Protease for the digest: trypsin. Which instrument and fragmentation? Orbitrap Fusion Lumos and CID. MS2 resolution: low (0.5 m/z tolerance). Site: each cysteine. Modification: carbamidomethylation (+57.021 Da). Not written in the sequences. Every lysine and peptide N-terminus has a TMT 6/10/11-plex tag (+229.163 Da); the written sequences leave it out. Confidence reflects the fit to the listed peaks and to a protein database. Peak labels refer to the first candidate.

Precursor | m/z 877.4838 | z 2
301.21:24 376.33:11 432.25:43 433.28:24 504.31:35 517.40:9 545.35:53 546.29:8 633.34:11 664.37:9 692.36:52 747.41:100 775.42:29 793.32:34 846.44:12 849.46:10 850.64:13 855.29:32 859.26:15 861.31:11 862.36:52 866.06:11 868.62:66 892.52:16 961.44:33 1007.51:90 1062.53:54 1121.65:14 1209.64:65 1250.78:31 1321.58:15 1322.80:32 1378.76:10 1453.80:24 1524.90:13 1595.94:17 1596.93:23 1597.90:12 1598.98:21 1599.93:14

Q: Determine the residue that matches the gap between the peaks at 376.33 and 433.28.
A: A residue mass of 57.02, that of glycine (G), matches the observed gap of 56.95.

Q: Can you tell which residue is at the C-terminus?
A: It is lysine (K).

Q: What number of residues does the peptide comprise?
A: 12 residues in total.

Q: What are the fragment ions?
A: y1 +K at 376.33, y2 +G at 433.28, y3 +A at 504.31, y4 +E at 633.34, y5 +N at 747.41, y6 +D at 862.36, y7 +V at 961.44, y8 +T at 1062.53, y9 +F at 1209.64, y10 +L at 1322.80, y11 +M at 1453.80, b1 +A at 301.21, b2 +M at 432.25, b3 +L at 545.35, b4 +F at 692.36, b5 +T at 793.32, b6 +V at 892.52, b7 +D at 1007.51, b8 +N at 1121.65, b9 +E at 1250.78, b10 +A at 1321.58, b11 +G at 1378.76, b5-H2O at 775.42, a3 at 517.40, a4 at 664.37, parent-H2O²⁺ at 868.62, b3 M+1 at 546.29

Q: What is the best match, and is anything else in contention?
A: AMLFTVDNEAGK [99%]